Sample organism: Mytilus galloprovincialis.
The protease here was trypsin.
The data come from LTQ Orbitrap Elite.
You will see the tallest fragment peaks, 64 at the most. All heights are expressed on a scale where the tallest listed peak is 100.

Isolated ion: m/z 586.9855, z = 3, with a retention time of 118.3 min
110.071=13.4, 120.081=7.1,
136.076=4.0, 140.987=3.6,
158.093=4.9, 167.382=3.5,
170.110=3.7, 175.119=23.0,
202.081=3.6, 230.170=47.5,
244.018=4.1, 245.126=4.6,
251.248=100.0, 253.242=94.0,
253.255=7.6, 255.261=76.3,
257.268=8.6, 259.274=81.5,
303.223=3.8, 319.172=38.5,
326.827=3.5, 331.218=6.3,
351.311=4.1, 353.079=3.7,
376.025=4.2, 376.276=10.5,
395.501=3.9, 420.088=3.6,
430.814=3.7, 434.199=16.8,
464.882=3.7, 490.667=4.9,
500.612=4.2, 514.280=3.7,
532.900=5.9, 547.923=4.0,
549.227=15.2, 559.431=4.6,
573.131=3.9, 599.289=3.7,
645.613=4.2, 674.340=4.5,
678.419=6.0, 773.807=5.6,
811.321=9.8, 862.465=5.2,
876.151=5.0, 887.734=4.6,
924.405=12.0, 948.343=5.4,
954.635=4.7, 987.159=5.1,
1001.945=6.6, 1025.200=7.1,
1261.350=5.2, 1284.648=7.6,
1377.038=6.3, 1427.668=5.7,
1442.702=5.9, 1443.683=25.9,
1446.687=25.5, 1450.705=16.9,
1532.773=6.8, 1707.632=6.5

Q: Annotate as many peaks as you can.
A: y1 175.119, y3 319.172, y4 434.199, y5 549.227, y7 811.321, y8 924.405, b1 331.218, y1-NH3 158.093, y2-NH3 245.126, a1 303.223, imm. F 120.081, whole tag 230.170

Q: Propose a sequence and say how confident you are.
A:
1. (tmt)-TFK(tmt)IFDDDGSR (99%)